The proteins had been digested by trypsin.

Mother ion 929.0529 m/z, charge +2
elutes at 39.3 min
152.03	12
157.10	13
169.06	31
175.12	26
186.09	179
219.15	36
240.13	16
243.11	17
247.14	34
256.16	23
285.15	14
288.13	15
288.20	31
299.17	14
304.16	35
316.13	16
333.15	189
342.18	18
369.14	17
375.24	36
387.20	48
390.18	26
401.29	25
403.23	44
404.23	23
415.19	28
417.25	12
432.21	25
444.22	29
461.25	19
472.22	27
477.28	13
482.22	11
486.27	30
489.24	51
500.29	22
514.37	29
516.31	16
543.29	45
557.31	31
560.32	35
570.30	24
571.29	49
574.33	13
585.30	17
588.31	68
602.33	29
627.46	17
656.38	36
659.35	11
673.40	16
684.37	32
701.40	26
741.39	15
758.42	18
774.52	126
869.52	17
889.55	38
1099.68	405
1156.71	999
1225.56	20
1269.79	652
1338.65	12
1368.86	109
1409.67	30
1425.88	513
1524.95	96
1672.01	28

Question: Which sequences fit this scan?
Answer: GQFVGVLGPLDFILILR
Est. probability: 0.99
Alternatives: none in contention

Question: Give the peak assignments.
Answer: y1 175.12; y2 288.20; y3 401.29; y4 514.37; y5 627.46; y6 774.52; y7 889.55; y9 1099.68; y10 1156.71; y11 1269.79; y12 1368.86; y13 1425.88; y14 1524.95; y15 1672.01; b2 186.09; b3 333.15; b5 489.24; b6 588.31; b7 701.40; b8 758.42; b2-NH3 169.06; b3-NH3 316.13; b4-NH3 415.19; b5-NH3 472.22; b6-H2O 570.30; b6-NH3 571.29; b7-NH3 684.37; b8-NH3 741.39; a5 461.25; a6 560.32; a7 673.40; internal-VG 157.10; internal-FV-CO 219.15; internal-FV 247.14; internal-VGV 256.16; internal-FVG 304.16; internal-FVGV 403.23

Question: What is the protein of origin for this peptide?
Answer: Sucrose nonfermenting 4-like protein (SNF4, Q944A6), residues 204 to 220; the same sequence is also encoded elsewhere (other genes: 2).

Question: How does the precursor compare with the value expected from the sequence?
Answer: The error is -0.6 ppm, given a calculated m/z of 929.0535.

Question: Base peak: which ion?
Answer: Assignment for m/z 1156.71: y10, i.e. the last 10 residues (GPLDFILILR), charge 1+.

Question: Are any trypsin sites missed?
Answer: The peptide contains none.